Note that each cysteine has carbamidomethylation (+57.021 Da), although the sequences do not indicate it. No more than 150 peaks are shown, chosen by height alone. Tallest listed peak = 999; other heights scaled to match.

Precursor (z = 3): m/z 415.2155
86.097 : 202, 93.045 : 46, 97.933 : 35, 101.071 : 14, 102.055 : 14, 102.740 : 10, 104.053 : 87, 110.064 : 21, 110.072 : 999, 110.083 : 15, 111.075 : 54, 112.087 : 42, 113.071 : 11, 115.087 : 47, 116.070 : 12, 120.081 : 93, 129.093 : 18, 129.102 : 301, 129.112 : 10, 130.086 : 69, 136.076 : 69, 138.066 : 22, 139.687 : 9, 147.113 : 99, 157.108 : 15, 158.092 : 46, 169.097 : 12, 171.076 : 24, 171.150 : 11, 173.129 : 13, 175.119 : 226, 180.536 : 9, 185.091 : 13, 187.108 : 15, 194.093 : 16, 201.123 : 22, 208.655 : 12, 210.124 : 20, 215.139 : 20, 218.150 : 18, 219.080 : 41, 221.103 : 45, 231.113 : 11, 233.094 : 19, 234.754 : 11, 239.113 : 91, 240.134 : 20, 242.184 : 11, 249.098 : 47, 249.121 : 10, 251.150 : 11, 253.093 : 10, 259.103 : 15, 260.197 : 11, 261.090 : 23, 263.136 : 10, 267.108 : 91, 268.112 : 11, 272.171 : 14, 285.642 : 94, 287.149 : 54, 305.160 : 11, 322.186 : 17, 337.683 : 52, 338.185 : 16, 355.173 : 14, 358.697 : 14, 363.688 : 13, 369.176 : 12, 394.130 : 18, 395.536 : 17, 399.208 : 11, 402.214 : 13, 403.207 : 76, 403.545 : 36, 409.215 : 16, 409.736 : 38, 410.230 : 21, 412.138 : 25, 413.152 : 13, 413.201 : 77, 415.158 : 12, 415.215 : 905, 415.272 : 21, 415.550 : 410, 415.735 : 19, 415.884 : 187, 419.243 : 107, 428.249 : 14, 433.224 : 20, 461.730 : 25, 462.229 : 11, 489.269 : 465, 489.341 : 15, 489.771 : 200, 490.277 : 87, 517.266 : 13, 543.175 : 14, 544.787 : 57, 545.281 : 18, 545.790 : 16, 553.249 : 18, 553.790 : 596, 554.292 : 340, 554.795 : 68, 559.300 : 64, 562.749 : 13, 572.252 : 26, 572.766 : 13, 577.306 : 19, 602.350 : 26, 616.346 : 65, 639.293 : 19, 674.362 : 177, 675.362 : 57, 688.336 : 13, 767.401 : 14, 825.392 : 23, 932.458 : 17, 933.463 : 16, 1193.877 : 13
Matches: {"HEFRPSAPFR": "99%"}
Formula: C57H82N18O14; Error: -0.9 ppm; Matched intensity: 72%; Bond coverage: 7 of 9; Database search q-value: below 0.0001; Protein: (S)-3-amino-2-methylpropionate transaminase (NEMVEDRAFT_v1g227385, A7SPT6); Protein's organism: Nematostella vectensis; Observed mass: 1242.625 Da; Residues whose order the peaks leave open: F3-R4, S6-A7
Ions assigned: 102.055 imm. E | 110.072 imm. H | 111.075 imm. H iso1 | 112.087 imm. R-NH3 | 120.081 imm. F | 157.108 y(1)-H2O | 158.092 y(1)-NH3 | 169.097 int AP | 175.119 y(1) | 185.091 int PS | 210.124 y(3)++ | 239.113 a(2) | 249.098 b(2)-H2O | 267.108 b(2) | 268.112 b(2) iso1 | 285.642 b(4)++ | 305.160 y(2)-NH3 | 322.186 y(2) | 337.683 y(6)++ | 338.185 y(6)++ iso1 | 369.176 b(6)-NH3++ | 402.214 y(3)-NH3 | 409.215 precursor-H2O+++ | 413.201 b(7)++ | 415.215 precursor+++ | 415.550 precursor+++ iso1 | 415.884 precursor+++ iso2 | 419.243 y(3) | 461.730 b(8)++ | 462.229 b(8)++ iso1 | 489.269 y(8)++ | 489.771 y(8)++ iso1 | 490.277 y(8)++ iso2 | 544.787 y(9)-H2O++ | 545.281 y(9)-NH3++ | 553.249 b(4)-NH3 | 553.790 y(9)++ | 554.292 y(9)++ iso1 | 554.795 y(9)++ iso2 | 559.300 y(5)-H2O | 577.306 y(5) | 674.362 y(6) | 675.362 y(6) iso1 | 825.392 b(7)

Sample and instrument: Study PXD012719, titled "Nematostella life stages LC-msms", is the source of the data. The biological material was derived from Nematostella vectensis. The protease used was trypsin. The measurements used Q Exactive as the mass spectrometer and HCD for fragmentation.